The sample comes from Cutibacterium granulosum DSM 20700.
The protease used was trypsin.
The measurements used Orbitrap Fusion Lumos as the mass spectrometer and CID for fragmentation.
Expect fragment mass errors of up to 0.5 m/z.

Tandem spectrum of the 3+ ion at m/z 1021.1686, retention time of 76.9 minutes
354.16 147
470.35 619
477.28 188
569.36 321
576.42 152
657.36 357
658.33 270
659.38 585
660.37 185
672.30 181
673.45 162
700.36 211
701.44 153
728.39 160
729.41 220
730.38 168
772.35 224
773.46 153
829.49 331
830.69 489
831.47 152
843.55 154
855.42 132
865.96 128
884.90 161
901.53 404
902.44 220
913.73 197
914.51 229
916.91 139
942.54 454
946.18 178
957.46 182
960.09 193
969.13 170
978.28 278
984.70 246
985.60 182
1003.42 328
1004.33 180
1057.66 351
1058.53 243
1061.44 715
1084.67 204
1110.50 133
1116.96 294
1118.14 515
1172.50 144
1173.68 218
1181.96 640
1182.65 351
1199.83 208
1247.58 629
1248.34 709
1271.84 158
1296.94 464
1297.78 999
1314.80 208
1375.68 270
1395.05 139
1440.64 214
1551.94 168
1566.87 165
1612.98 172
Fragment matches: 470.35 -> b5, 569.36 -> b6, 659.38 -> y6, 660.37 -> y6 isotope, 700.36 -> b7, 772.35 -> y7, 829.49 -> b8, 865.96 -> y16^2, 901.53 -> y8, 902.44 -> y8 isotope, 916.91 -> y25^3, 942.54 -> b9, 960.09 -> y26^3, 1003.42 -> y18^2, 1057.66 -> b10, 1058.53 -> b10 isotope, 1116.96 -> y20^2, 1172.50 -> b11 or y21-18^2, 1181.96 -> y21^2, 1247.58 -> y22^2, 1296.94 -> y23^2, 1375.68 -> a13
Match: ALEGVVMELDDC[+57.0215]AFGNLVNIEIGDDPKK
P(correct): 90%
Modified residues: carbamidomethylation on C12
Explained intensity: 41%
Observed mass: 3060.484 Da